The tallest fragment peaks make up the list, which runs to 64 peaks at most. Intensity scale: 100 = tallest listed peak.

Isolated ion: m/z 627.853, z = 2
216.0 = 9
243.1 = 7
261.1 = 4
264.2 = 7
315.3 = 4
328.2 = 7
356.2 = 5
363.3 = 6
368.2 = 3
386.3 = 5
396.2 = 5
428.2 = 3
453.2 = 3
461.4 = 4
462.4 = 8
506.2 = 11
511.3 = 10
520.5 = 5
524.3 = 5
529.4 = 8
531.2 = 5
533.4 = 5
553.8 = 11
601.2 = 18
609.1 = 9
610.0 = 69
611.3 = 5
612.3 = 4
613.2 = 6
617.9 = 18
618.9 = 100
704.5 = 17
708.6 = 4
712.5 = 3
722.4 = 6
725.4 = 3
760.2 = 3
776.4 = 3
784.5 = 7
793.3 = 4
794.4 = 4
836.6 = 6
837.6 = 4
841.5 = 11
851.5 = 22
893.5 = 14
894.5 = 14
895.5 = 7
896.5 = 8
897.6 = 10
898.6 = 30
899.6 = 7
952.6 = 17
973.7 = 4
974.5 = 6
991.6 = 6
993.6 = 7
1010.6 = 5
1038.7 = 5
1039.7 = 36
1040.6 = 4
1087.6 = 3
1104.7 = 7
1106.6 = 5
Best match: TNSTFNQVVLK(+4) - 99%
PTMs: a SILAC label on K11
Calculated mass: 1253.6918 Da
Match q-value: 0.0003
Source protein: Large ribosomal subunit protein eL18 (RPL18, Q07020)
Taxon: Homo sapiens
Precursor neutral mass: 1253.691 Da
Labelled peaks: b2 216.0, y2 264.2, y3 363.3, b4-H2O 386.3, y4 462.4, y9-H2O++ 511.3, prec-H2O++ 618.9, y6 704.5, b7-NH3 776.4, b7 793.3, y7 851.5, y8 952.6, b9-NH3 974.5, b9 991.6, y9 1039.7, y9 iso1 1040.6, b10-NH3 1087.6, b10 1104.7

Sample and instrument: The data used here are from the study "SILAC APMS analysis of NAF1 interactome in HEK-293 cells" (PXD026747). Sample organism: Homo sapiens. Conditions of this sample: strain: Flp-In T-REx 293; material: cells; time: 3 h induction. Protease used: trypsin. Spectra from LTQ Orbitrap Elite. Fragment m/z values are accurate only to about 0.5.